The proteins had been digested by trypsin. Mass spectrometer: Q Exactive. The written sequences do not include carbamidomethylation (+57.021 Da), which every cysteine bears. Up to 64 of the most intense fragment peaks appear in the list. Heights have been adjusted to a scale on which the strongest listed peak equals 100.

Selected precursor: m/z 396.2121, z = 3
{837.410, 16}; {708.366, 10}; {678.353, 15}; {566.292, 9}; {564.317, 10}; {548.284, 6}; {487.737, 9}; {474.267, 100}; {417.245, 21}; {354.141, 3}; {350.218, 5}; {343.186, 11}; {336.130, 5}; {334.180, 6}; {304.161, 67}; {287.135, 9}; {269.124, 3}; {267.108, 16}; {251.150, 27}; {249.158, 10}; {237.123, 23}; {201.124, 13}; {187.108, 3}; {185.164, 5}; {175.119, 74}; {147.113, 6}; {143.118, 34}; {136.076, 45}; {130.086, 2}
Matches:
1) VLHESFGIER | secure, 99%
PTMs: none; Elemental formula: C53H83N15O16; Calculated monoisotopic mass: 1185.6142 Da; Intensity explained: 68%; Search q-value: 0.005; Measured neutral mass: 1185.614 Da; Order not shown by the fragments: V1-L2
Fragment annotation:
{837.410, 16} <y7>; {708.366, 10} <y6>; {678.353, 15} <?>; {566.292, 9} <b5>; {564.317, 10} <?>; {548.284, 6} <b5-H2O>; {487.737, 9} <y8^2>; {474.267, 100} <y4>; {417.245, 21} <y3>; {354.141, 3} <internal HES>; {350.218, 5} <b3>; {343.186, 11} <?>; {336.130, 5} <internal HES-H2O>; {334.180, 6} <?>; {304.161, 67} <y2>; {287.135, 9} <y2-NH3>; {269.124, 3} <?>; {267.108, 16} <internal HE>; {251.150, 27} <internal LH>; {249.158, 10} <?>; {237.123, 23} <?>; {201.124, 13} <?>; {187.108, 3} <?>; {185.164, 5} <a2>; {175.119, 74} <y1>; {147.113, 6} <?>; {143.118, 34} <?>; {136.076, 45} <?>; {130.086, 2} <?>